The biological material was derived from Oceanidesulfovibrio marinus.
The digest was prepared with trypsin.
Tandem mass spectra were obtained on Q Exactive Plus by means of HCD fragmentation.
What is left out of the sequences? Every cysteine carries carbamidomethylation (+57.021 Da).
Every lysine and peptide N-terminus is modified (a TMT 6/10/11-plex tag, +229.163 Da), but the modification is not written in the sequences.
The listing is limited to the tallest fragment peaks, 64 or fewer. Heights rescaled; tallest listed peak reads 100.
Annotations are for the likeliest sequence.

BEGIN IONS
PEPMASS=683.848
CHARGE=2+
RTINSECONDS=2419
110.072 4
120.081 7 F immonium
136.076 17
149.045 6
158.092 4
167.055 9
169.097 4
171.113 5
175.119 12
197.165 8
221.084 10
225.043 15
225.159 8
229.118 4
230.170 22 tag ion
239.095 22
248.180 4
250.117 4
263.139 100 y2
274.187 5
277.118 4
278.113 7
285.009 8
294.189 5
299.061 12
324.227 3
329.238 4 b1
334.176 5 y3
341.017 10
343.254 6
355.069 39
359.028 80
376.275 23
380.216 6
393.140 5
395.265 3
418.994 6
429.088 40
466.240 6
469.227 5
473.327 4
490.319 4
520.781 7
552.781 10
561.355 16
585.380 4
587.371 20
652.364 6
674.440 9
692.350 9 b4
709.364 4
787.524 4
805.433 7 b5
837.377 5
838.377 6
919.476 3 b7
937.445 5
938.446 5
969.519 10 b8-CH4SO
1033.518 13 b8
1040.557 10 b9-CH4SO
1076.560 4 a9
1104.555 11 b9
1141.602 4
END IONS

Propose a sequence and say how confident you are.
VSM(ox)ELGGNAPF [confident]